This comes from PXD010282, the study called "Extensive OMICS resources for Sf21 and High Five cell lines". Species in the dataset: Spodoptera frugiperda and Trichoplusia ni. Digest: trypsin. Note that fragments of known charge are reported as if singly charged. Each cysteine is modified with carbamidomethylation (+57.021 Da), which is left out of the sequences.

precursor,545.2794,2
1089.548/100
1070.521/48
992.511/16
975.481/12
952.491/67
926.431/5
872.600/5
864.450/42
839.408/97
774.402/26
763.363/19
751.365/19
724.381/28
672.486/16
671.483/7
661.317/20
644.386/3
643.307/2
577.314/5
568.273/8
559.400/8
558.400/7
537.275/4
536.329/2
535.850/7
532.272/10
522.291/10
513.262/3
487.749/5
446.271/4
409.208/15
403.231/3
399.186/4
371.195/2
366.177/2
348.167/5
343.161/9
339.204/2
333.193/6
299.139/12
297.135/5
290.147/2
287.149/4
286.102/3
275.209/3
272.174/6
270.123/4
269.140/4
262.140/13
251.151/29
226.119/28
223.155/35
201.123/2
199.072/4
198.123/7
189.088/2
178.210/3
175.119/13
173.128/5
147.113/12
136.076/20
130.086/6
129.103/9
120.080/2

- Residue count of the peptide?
  Its length is 9 residues.

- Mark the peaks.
  175.119  y1 +R
446.271  y4 +ASI
577.314  y5 +M
724.381  y6 +F
839.408  y7 +D
952.491  y8 +L
251.151  b2 +HL
366.177  b3 +D
348.167  b3-H2O
223.155  a2
1089.548  precursor
120.080  imm F

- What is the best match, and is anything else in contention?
  HLDFMASIR (near certain, 98%)

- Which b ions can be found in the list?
  b2 and b3.

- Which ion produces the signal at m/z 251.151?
  The peak at m/z 251.151 comes from b2, that is, the first 2 residues (HL), charge 1+.

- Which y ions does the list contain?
  y1, y4, y5, y6, y7 and y8.

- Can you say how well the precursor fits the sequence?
  That is an error of +0.5 ppm, since the calculated m/z is 545.2791.